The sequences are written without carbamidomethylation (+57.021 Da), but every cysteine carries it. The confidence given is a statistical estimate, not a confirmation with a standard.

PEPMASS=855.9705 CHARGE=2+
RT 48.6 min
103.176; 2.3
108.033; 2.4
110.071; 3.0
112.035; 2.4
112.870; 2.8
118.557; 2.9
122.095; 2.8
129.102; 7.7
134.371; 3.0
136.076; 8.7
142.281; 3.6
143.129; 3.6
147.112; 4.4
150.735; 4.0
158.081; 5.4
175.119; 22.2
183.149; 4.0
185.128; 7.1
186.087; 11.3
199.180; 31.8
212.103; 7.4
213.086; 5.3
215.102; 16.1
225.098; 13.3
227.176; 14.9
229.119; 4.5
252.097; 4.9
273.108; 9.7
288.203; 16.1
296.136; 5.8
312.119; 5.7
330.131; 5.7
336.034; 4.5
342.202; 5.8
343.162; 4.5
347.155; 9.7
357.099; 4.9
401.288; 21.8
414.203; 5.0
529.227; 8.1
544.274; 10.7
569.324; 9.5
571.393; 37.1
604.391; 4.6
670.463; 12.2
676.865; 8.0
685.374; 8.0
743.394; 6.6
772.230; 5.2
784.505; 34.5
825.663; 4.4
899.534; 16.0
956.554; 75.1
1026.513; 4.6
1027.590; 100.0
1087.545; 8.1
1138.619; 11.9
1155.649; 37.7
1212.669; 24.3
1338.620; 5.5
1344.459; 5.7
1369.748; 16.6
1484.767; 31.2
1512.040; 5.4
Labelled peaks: no assignments
Candidates: no confident match

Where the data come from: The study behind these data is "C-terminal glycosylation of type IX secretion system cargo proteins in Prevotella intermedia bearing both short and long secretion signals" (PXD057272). The biological source of the sample is Prevotella intermedia ATCC 25611 = DSM 20706. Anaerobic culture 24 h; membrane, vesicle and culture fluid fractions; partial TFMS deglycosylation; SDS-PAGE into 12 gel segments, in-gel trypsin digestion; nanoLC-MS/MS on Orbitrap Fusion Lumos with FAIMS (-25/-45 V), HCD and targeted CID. Digestion enzyme: trypsin. Data were collected on Orbitrap Fusion Lumos.